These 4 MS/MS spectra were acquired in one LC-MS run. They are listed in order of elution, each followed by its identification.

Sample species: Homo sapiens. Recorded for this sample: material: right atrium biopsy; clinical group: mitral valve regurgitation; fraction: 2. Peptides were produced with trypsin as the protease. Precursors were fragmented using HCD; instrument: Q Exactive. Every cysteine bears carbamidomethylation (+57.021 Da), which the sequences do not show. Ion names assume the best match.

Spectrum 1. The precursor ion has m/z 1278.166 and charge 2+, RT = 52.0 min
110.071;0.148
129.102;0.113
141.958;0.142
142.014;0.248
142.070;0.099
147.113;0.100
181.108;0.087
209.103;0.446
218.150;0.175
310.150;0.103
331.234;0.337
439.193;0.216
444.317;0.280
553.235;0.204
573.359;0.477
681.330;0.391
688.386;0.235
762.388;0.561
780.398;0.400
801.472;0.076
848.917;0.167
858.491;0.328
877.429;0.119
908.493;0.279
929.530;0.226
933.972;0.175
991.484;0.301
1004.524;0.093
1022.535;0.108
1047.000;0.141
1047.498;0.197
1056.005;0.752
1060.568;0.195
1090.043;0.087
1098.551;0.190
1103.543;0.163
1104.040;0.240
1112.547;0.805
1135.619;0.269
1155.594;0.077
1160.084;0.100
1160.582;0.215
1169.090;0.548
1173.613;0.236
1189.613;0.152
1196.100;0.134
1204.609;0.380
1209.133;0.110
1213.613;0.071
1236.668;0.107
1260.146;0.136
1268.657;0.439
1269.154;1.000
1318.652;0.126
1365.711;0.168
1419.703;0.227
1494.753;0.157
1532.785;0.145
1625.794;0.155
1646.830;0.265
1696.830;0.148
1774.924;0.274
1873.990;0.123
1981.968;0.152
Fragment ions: 147.11 [y1+], 218.15 [y2+], 331.23 [y3+], 444.32 [y4+], 573.36 [y5+], 688.39 [y6+], 801.47 [y7+], 858.49 [y8+], 929.53 [y9+], 1060.57 [y10+], 1189.61 [y11+], 1318.65 [y12+], 1419.70 [y13+], 1532.79 [y14+], 1646.83 [y15+], 1774.92 [y16+], 1873.99 [y17+], 1173.61 [y21++], 1209.13 [y22++], 209.10 [b2+], 310.15 [b3+], 439.19 [b4+], 553.24 [b5+], 681.33 [b6+], 780.40 [b7+], 908.49 [b8+], 1022.54 [b9+], 1135.62 [b10+], 1236.67 [b11+], 1365.71 [b12+], 1494.75 [b13+], 1625.79 [b14+], 1696.83 [b15+], 848.92 [b15++], 877.43 [b16++], 933.97 [b17++], 1981.97 [b18+], 991.48 [b18++], 1056.01 [b19++], 1112.55 [b20++], 1169.09 [b21++], 1204.61 [b22++], 129.10 [y1-H2O+], 762.39 [b7-H2O+], 1004.52 [b9-H2O+], 1047.00 [b19-H2O++], 1047.50 [b19-NH3++], 1103.54 [b20-H2O++], 1104.04 [b20-NH3++], 1160.08 [b21-H2O++], 1160.58 [b21-NH3++], 1196.10 [b22-NH3++], 181.11 [a2+], 1268.66 [parent-H2O++], 1269.15 [parent-NH3++], 110.07 [H immonium]
First choice: HATENKVKNLTEEMAGLDEIIAK selected as M+1 (high)
Measured neutral mass: 2554.317 Da (M+1 peak)

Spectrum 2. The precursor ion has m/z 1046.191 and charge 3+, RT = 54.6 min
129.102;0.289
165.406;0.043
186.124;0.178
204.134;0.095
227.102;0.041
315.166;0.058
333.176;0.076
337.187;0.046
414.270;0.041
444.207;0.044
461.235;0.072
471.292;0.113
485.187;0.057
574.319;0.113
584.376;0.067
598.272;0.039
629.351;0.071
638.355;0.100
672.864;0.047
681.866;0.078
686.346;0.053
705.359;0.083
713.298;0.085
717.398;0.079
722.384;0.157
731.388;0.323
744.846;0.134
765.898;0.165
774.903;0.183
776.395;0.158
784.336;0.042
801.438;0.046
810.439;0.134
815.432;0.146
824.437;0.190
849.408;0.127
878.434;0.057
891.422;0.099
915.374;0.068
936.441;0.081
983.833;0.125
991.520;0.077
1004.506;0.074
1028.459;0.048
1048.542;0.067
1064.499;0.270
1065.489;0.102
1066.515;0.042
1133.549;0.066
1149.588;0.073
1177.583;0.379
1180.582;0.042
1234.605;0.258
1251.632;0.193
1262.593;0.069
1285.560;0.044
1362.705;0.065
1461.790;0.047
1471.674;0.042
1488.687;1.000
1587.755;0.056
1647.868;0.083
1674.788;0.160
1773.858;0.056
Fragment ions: 204.13 [y2+], 333.18 [y3+], 461.24 [y4+], 574.32 [y5+], 705.36 [y6+], 776.40 [y7+], 891.42 [y8+], 1004.51 [y9+], 1133.55 [y10+], 1262.59 [y11+], 1488.69 [y13+], 744.85 [y13++], 1587.76 [y14+], 1674.79 [y15+], 1773.86 [y16+], 983.83 [y26+++], 686.35 [b6+], 849.41 [b7+], 936.44 [b8+], 1064.50 [b9+], 1177.58 [b10+], 1234.61 [b11+], 1362.71 [b12+], 731.39 [b13++], 774.90 [b14++], 1647.87 [b15+], 824.44 [b15++], 1180.58 [b21++], 129.10 [y1-H2O+], 186.12 [y2-H2O+], 315.17 [y3-H2O+], 444.21 [y4-NH3+], 878.43 [y16-H2O++], 722.38 [b13-H2O++], 765.90 [b14-H2O++], 815.43 [b15-H2O++], 1149.59 [a10+], 227.10 [internal-PE], 414.27 [internal-KVSV], 485.19 [internal-PEEE], 598.27 [internal-PEEEL], 713.30 [internal-PEEELD]
First choice: ADLRETYSQLGKVSVPEEELDAMLQEGK selected as M+1 (high)
Measured neutral mass: 3135.551 Da (M+1 peak)

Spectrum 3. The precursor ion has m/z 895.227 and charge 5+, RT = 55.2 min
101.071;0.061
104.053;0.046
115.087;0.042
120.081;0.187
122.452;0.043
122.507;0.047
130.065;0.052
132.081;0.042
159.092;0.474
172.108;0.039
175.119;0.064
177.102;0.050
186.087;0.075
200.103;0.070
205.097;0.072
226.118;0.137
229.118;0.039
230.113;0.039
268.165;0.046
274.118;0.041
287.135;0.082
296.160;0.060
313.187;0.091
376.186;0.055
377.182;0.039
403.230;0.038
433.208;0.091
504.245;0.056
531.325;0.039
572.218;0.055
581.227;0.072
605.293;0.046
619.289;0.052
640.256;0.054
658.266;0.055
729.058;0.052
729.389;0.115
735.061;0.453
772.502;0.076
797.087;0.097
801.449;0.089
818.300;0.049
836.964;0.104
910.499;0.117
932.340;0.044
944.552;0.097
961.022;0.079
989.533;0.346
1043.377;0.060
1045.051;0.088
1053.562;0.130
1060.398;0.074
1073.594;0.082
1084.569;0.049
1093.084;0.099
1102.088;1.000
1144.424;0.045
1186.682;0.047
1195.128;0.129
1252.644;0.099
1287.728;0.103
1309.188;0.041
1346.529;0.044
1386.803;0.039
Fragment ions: 175.12 [y1+], 403.23 [y3+], 531.33 [y4+], 772.50 [y6+], 944.55 [y8+], 1073.59 [y9+], 1186.68 [y10+], 1287.73 [y11+], 1386.80 [y12+], 801.45 [y14++], 836.96 [y15++], 910.50 [y16++], 961.02 [y17++], 989.53 [y18++], 1053.56 [y19++], 1102.09 [y20++], 735.06 [y20+++], 1195.13 [y21++], 797.09 [y21+++], 1252.64 [y22++], 1309.19 [y23++], 200.10 [b2+], 313.19 [b3+], 658.27 [b6+], 818.30 [b7+], 932.34 [b8+], 1060.40 [b9+], 1346.53 [b12+], 287.14 [y2-NH3+], 1045.05 [y19-NH3++], 1093.08 [y20-H2O++], 296.16 [b3-NH3+], 640.26 [b6-H2O+], 1043.38 [b9-NH3+], 1144.42 [b10-NH3+], 101.07 [a1+], 172.11 [a2+], 177.10 [internal-GF-CO], 186.09 [internal-GQ], 205.10 [internal-GF], 226.12 [internal-PQ], 229.12 [internal-ID], 230.11 [internal-QT], 376.19 [internal-FLD], 377.18 [internal-TAGF], 433.21 [internal-GFLD], 104.05 [M immonium], 120.08 [F immonium], 159.09 [W immonium]
First choice: QAIDDDCNQTGQMTAGFLDWPQGTFASQVTLEGDKLKVER selected as M+2 (high)
Measured neutral mass: 4471.099 Da (M+2 peak)

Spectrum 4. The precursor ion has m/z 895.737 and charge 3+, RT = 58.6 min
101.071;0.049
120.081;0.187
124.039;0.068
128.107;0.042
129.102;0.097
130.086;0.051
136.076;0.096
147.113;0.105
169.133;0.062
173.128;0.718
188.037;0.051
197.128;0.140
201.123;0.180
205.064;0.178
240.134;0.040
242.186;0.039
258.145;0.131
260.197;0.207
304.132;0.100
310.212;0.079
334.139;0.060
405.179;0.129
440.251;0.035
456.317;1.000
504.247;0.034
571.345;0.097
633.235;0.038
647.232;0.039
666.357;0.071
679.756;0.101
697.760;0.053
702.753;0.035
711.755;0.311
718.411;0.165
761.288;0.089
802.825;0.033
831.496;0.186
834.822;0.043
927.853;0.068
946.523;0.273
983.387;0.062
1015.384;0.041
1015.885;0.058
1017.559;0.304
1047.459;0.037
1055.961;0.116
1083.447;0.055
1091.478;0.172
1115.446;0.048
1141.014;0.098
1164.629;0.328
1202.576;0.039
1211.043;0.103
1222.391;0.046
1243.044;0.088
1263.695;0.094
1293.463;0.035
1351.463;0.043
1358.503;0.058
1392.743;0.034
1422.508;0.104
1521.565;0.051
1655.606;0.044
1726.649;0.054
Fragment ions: 147.11 [y1+], 260.20 [y2+], 456.32 [y4+], 571.35 [y5+], 718.41 [y6+], 831.50 [y7+], 946.52 [y8+], 1017.56 [y9+], 1164.63 [y10+], 1263.70 [y11+], 1392.74 [y12+], 1055.96 [y18++], 1091.48 [y19++], 1141.01 [y20++], 1243.04 [y22++], 201.12 [b2+], 258.15 [b3+], 405.18 [b4+], 504.25 [b5+], 1293.46 [b12+], 1422.51 [b13+], 1521.57 [b14+], 129.10 [y1-H2O+], 130.09 [y1-NH3+], 242.19 [y2-H2O+], 1211.04 [y22-CH4SO++], 240.13 [b3-H2O+], 440.25 [b5-CH4SO+], 1358.50 [b13-CH4SO+], 173.13 [a2+], 169.13 [internal-PV-CO], 197.13 [internal-PV], 205.06 [internal-GM[+15.9949]], 304.13 [internal-VGM[+15.9949]], 310.21 [internal-PVI], 334.14 [internal-FAD], 120.08 [F immonium], 136.08 [Y immonium]
First choice: TVGM[+15.9949]VAGDEESYEVFADLFDPVIK with a calcium ion in place of two protons (+37.947 Da); the site is not settled (fairly high)
Measured neutral mass: 2684.189 Da